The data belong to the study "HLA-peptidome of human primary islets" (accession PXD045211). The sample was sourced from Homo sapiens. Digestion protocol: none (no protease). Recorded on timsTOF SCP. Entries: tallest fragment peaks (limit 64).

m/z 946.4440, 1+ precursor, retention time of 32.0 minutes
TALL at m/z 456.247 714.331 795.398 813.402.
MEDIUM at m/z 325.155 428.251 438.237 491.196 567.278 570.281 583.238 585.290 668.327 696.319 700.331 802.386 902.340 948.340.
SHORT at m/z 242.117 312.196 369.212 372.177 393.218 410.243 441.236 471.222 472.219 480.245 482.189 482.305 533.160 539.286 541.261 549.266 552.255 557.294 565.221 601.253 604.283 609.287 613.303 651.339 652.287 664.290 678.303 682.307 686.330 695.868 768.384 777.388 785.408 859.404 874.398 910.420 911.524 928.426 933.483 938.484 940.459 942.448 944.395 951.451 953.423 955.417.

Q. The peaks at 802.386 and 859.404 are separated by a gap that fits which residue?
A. Taking the difference yields 57.018, in agreement with glycine (G), residue mass 57.021.

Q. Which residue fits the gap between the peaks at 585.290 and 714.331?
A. Peak-to-peak difference 129.041; matches glutamate (E), residue mass 129.043.

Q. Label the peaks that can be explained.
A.
- y4+, 491.196
- y5+ +I, 604.283
- y7+ +PT, 802.386
- y8+ +G, 859.404
- b3+ +SGP, 242.117
- b5+ +TI, 456.247
- b6+ +E, 585.290
- b7+ +E, 714.331
- b8+ +V, 813.402
- b4-H2O+, 325.155
- b5-H2O+, 438.237
- b6-H2O+, 567.278
- b7-H2O+, 696.319
- b8-H2O+, 795.398
- a5+, 428.251
- a6+, 557.294
- a7+, 686.330
- a8+, 785.408
- p-H2O+, 928.426
- internal PTI, 312.196
- internal GPTI, 369.212
- internal IEE, 372.177
- internal PTIE, 441.236
- internal PTIEE, 570.281

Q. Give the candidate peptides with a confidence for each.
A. SGPTIEEVD
Posterior probability: 0.99
Other candidates: n/a

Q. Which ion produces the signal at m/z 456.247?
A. The ion observed at m/z 456.247 is b5+. It represents the first 5 residues (SGPTI), charge 1+.

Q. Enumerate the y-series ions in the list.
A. y4, y5, y7 and y8.

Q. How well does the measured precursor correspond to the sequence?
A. The m/z should be 946.4364 in theory, so the error is +8.0 ppm.